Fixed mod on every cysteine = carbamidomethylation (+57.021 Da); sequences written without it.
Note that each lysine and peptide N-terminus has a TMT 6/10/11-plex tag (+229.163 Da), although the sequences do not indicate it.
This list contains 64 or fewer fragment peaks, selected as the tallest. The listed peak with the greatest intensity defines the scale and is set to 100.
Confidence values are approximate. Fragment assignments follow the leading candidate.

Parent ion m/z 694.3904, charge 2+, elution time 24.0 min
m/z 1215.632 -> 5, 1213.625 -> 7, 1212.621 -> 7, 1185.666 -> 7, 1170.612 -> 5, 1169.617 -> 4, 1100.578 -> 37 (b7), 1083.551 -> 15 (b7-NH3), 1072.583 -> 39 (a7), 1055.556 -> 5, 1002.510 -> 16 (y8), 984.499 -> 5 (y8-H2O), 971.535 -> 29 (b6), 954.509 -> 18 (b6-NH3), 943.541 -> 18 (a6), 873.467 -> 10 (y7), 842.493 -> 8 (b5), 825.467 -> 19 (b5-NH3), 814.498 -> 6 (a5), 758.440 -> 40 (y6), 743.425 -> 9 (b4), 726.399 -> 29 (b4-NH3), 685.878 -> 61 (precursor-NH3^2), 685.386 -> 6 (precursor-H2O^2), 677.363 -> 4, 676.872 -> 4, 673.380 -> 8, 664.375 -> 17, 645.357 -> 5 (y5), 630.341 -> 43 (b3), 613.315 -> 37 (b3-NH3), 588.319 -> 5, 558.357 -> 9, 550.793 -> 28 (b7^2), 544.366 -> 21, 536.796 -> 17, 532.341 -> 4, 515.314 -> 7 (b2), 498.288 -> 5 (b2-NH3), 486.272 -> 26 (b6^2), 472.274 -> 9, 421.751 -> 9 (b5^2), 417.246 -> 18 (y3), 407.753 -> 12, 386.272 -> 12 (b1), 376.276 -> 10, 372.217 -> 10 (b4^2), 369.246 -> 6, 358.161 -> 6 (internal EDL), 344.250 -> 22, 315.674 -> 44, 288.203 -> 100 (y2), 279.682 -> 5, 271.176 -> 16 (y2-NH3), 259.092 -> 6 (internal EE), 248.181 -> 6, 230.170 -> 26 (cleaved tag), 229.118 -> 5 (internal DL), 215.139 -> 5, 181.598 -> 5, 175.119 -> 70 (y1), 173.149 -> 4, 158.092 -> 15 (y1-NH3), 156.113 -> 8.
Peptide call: REDLVEEIR
Reliability: high, 99%
Formula: C56[13C]4H103N16[15N]O20; Bonds covered: 8 of 8; Order not fixed by the main ion series: none

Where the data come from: Sample source (organism): Rattus norvegicus. Conditions of this sample: material: whole brain. Digested with trypsin. Mass spectrometer Orbitrap Fusion, fragmentation HCD.